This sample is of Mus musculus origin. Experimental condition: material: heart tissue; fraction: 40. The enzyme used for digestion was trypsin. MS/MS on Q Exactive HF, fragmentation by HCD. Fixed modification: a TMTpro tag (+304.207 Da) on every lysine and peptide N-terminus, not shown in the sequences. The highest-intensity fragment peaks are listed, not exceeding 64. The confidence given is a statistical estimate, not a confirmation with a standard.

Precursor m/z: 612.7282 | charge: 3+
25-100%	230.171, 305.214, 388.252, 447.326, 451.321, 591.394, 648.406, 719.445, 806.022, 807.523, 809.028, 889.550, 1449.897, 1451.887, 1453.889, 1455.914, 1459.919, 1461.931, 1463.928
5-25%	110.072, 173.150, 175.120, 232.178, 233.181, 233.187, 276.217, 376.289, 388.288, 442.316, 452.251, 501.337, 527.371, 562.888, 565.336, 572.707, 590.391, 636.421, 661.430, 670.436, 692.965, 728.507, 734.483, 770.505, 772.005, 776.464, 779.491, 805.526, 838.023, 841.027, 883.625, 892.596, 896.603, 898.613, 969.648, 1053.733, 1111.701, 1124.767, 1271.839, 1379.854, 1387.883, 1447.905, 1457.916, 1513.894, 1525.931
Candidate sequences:
  M(ox)IFAGIKK - 99%
Chemical formula: C67[13C]21H149N13[15N]6O19S
Precursor error: +5.6 ppm
Bonds covered: 6 of 7
Order not fixed by the main ion series: G5-I6
Fragment annotation: cleaved tag (305.214), y2 2+ (442.316), y1 (451.321), b1 (452.251), b2-CH4SO (501.337), y4 2+ (527.371), y5 2+ (562.888), b2 (565.336), p-CH4SO 3+ (591.394), y6 2+ (636.421), b3-CH4SO (648.406), y7 2+ (692.965), b4-CH4SO (719.445), b5-CH4SO (776.464), y2 (883.625), b6-CH4SO (889.550), y4 (1053.733), y5 (1124.767), y6 (1271.839)